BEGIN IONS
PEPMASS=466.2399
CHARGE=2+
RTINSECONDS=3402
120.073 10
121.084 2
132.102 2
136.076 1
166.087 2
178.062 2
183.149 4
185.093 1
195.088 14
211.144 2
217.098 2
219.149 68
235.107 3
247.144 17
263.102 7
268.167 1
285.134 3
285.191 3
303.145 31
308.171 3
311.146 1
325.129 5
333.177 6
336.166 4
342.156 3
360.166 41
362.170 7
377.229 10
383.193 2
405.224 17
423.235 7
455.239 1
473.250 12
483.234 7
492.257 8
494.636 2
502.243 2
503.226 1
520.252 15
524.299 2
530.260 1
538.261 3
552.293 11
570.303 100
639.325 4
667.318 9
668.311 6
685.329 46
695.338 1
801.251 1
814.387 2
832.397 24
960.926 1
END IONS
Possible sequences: {"VFDPIGHF": "confident, 99%"}
Elemental formula: C46H62N10O11
Calculated monoisotopic mass: 930.4600 Da
Error: +5.7 ppm
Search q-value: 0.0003
Neutral mass: 930.465 Da
Residues the ladder does not order: none
Interpreted peaks:
166.09,y1
183.15,PI-CO internal
195.09,GH internal
211.14,PI internal
219.15,a2
235.11,FD-CO internal
247.14,b2
263.10,FD internal
268.17,PIG internal
285.13,y2-H2O
303.15,y2
308.17,IGH internal
342.16,y3-H2O
360.17,y3
362.17,b3
383.19,DPIG internal
405.22,PIGH internal
455.24,y4-H2O
473.25,y4
570.30,y5
667.32,y6-H2O
685.33,y6
814.39,y7-H2O
832.40,y7

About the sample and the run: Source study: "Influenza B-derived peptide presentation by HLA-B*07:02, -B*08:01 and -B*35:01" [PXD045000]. Sampled organism(s): Homo sapiens. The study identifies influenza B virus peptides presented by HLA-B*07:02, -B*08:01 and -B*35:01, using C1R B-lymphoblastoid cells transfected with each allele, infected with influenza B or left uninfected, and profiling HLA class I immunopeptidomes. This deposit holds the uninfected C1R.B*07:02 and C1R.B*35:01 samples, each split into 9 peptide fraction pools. Undigested sample; no protease applied. Acquisition instrument: Q Exactive.